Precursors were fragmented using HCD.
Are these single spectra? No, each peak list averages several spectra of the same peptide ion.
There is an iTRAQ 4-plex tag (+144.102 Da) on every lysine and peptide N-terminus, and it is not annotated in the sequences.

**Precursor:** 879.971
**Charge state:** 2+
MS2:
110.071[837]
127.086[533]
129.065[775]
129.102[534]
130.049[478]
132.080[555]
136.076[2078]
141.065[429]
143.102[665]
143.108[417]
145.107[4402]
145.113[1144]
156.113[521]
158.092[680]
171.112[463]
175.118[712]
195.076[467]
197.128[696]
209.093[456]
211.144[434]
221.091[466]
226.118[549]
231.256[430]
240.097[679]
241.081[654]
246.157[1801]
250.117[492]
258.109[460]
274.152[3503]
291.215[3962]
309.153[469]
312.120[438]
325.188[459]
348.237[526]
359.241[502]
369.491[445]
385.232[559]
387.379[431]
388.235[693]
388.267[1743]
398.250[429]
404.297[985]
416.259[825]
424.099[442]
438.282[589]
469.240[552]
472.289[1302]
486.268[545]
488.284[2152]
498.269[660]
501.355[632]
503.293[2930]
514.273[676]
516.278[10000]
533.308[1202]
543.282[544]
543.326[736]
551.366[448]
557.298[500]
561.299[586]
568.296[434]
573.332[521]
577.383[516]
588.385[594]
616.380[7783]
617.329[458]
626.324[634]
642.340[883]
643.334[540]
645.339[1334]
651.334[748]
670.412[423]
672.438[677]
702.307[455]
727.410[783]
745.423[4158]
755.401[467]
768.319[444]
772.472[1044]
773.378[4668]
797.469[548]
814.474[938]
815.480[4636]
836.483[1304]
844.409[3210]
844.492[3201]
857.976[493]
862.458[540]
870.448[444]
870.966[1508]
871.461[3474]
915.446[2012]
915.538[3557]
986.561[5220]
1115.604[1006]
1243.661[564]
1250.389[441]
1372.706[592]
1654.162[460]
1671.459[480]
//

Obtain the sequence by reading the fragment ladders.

The precursor ion at m/z 879.971 carries charge 2+, so its neutral mass is 1757.927 Da.

y series | from C-terminus | start H2O + H+ (19.018):
y1 175.118: +156.100 = R
y3 416.259: +241.141 = a gap that may be L/I + Q (this step gives no order)
y4 503.293: +87.034 = S
y5 616.380: +113.087 = L/I
y6 745.423: +129.043 = E
y7 844.492: +99.069 = V
y8 915.538: +71.046 = A
y9 986.561: +71.023 = A
y10 1115.604: +129.043 = E
y11 1243.661: +128.057 = Q
y12 1372.706: +129.045 = E
Step from the last y ion to MH+: 386.23 = a gap that may be E + L/I, after taking off the terminal +144.10 (this step gives no order)

From the N-terminus, the b series, with one proton (1.007) as its origin:
b1 274.152: +273.145 = E with the terminal +144.10
b3 516.278: +242.126 = a gap that may be E + L/I (this step gives no order)
b5 773.378: +257.100 = a gap that may be A + W, or E + Q (this step gives no order)
b6 844.409: +71.031 = A
b7 915.446: +71.037 = A

b 274.152 plus y 1372.706 differs from the neutral mass plus two protons by 113.08 = L/I

From these steps alone: ELEQEAAVELS[241.141]R. Read L as L or I.

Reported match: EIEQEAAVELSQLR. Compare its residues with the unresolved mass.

241.141: QL, 241.143 by calculation
The whole peptide comes to 1757.928 Da, against 1757.927 measured.

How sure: firm
Peaks accounted for: 145.107 [tag ion]; 158.092 [y1-NH3]; 171.112 [int AV]; 175.118 [y1]; 240.097 [int EQ-H2O]; 246.157 [a1]; 258.109 [int EQ]; 274.152 [b1]; 359.241 [a2]; 398.250 [y3-H2O]; 416.259 [y3]; 486.268 [y4-NH3]; 488.284 [a3]; 498.269 [b3-H2O]; 503.293 [y4]; 516.278 [b3]; 616.380 [y5]; 626.324 [b4-H2O]; 727.410 [y6-H2O]; 745.423 [y6]; 773.378 [b5]; 844.409 [b6]; 844.492 [y7]; 870.966 [parent-H2O^2]; 871.461 [parent-NH3^2]; 915.446 [b7]; 915.538 [y8]; 986.561 [y9]; 1115.604 [y10]; 1243.661 [y11]; 1372.706 [y12]